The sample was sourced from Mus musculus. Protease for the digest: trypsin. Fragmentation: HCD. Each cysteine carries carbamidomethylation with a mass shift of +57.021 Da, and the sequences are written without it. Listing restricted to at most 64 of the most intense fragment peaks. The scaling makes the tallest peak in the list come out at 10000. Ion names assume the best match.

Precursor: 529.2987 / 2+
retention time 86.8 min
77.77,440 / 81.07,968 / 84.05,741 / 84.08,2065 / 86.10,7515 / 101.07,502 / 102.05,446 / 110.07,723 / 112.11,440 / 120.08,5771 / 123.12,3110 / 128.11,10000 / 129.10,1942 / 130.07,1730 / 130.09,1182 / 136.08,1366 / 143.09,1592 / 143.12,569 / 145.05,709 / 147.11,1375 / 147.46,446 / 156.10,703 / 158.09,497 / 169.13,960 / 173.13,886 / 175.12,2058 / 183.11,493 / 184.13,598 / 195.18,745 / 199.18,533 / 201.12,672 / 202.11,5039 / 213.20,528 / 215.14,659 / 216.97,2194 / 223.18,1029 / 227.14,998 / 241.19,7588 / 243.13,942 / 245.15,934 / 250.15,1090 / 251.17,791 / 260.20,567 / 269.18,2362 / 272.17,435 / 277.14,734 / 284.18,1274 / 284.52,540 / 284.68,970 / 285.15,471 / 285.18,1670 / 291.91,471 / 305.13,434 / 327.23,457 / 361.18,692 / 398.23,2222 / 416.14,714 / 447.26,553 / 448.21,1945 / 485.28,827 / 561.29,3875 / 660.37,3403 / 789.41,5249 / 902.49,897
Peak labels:
- y1, 175.12
- y3, 361.18
- y4, 448.21
- y5, 561.29
- y6, 660.37
- y7, 789.41
- y8, 902.49
- b1, 156.10
- b2, 269.18
- b3, 398.23
- y1-17, 158.09
- b2-18, 251.17
- a1, 128.11
- a2, 241.19
- LS-28 internal, 173.13
- LS-18 internal, 183.11
- LS internal, 201.12
- LE-28 internal, 215.14
- LE internal, 243.13
- E-18 immonium, 84.05
- L/I immonium, 86.10
- E immonium, 102.05
Proposed peptide: (ac)-LLEVLSGER (0.45); else (ac)-LLEVISGER (0.45)
These differ only by I and L, which have the same mass.